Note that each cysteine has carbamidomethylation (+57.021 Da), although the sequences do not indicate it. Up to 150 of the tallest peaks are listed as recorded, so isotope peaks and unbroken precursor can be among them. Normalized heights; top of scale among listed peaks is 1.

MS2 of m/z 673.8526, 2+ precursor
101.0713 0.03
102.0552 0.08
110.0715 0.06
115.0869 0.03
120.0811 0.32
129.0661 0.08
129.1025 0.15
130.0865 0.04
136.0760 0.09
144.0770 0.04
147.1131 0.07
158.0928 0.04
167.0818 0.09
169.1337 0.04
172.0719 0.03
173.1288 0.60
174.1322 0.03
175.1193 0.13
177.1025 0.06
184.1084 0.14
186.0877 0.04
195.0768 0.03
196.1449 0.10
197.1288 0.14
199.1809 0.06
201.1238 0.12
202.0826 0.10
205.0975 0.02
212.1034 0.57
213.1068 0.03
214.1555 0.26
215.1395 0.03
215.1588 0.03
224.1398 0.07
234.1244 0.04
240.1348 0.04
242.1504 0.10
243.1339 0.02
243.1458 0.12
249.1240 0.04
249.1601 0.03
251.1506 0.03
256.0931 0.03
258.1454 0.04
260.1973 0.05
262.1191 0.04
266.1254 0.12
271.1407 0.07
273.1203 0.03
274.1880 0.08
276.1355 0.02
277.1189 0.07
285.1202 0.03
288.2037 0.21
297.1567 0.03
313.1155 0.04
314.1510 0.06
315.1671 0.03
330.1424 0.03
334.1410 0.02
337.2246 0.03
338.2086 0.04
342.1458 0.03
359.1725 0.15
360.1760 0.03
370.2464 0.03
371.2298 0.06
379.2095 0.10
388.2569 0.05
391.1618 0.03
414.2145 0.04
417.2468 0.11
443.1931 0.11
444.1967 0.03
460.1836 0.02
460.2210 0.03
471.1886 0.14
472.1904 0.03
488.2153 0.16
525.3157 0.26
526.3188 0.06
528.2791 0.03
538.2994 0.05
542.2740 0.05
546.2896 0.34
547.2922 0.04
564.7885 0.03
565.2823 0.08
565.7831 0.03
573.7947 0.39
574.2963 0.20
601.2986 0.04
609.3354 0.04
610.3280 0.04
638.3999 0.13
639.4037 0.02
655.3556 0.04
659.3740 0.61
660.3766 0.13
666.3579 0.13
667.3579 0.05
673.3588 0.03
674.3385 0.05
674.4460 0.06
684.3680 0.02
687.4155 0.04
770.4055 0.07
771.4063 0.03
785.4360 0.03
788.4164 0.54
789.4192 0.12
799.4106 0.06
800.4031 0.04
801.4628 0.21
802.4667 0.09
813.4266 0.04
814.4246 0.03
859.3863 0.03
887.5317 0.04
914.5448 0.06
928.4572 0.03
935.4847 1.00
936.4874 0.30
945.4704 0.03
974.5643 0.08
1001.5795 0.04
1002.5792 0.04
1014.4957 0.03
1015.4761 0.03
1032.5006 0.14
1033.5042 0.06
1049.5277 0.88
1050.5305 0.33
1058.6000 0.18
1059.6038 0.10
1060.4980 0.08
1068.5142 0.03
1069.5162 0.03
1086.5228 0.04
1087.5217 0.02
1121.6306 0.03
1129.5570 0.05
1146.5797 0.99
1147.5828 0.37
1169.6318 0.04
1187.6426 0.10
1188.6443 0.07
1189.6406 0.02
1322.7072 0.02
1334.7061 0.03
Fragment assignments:
175.1193 → y1 +R
288.2037 → y2 +L
417.2468 → y3 +E
546.2896 → y4 +Q[Deamidated]
659.3740 → y5 +I
788.4164 → y6 +E
935.4847 → y7 +F
1049.5277 → y8 +N
1146.5797 → y9 +P
573.7947 → y9^2
201.1238 → b2 +SI
158.0928 → y1-17
528.2791 → y4-18
770.4055 → y6-18
1032.5006 → y8-17
1129.5570 → y9-17
564.7885 → y9-18^2
565.2823 → y9-17^2
173.1288 → a2
184.1084 → internal PN-28
212.1034 → internal PN
215.1395 → internal EI-28
234.1244 → internal NF-28
243.1339 → internal EI
249.1240 → internal FE-28
262.1191 → internal NF
277.1189 → internal FE
359.1725 → internal PNF
391.1618 → internal NFE
488.2153 → internal PNFE
601.2986 → internal PNFEI
102.0552 → imm(E)
120.0811 → imm(F)
174.1322 → a2 iso1
213.1068 → internal PN iso1
360.1760 → internal PNF iso1
547.2922 → y4 iso1
565.7831 → y9-17^2 iso1
574.2963 → y9^2 iso1
660.3766 → y5 iso1
771.4063 → y6-18 iso1
789.4192 → y6 iso1
936.4874 → y7 iso1
1033.5042 → y8-17 iso1
1050.5305 → y8 iso1
1147.5828 → y9 iso1
Interpretation: SIPNFEIQ[Deamidated]ELR (0.99)
Mods: deamidation on Q8
Precursor error: +2.1 ppm
Share of listed intensity explained: 61%
Measured neutral mass: 1345.691 Da
Order not fixed by the main ion series: S1-I2

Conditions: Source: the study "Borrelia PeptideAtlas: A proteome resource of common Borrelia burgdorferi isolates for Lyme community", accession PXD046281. Species sampled: Borreliella burgdorferi. Recorded for this sample: run type: fraction series; strain: B31-5A4; extract: total proteome, high pH reversed-phase fractionation; fraction: fraction 12.